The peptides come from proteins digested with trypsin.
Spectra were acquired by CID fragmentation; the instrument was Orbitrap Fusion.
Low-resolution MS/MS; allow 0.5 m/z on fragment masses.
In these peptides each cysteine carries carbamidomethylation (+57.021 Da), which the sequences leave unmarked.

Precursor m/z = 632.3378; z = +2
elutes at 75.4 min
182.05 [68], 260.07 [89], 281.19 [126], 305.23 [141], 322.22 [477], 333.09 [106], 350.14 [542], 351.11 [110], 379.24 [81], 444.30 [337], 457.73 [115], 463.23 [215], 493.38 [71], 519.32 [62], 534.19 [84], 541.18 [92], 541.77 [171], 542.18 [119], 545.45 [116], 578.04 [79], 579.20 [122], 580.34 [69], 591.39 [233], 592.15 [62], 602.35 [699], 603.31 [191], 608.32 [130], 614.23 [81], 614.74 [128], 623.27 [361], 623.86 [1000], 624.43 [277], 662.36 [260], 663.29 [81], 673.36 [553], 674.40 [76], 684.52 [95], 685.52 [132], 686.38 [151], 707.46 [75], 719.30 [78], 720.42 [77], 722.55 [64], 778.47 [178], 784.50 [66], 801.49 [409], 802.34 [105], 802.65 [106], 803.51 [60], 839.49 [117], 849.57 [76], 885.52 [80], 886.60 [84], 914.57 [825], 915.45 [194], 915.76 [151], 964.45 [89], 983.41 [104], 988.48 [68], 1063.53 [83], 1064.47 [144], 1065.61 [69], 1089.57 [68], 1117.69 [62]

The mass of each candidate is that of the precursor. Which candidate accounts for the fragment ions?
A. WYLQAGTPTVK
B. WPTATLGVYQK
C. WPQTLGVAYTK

WYLQAGTPTVK, candidate A.

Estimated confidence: very high
Fragment matches: a2 at 322.22, b2 at 350.14, b2 isotope at 351.11, y4 at 444.30, y9++ at 457.73, b3 at 463.23, y5 at 545.45, b4 at 591.39, y6 at 602.35, y6 isotope at 603.31, precursor-H2O++ at 623.27, b5 at 662.36, b5 isotope at 663.29, y7 at 673.36, y7 isotope at 674.40, b6 at 719.30, y8-NH3 at 784.50, y8 at 801.49, y8 isotope at 802.34, y9 at 914.57, y9 isotope at 915.45, a10 at 1089.57, b10 at 1117.69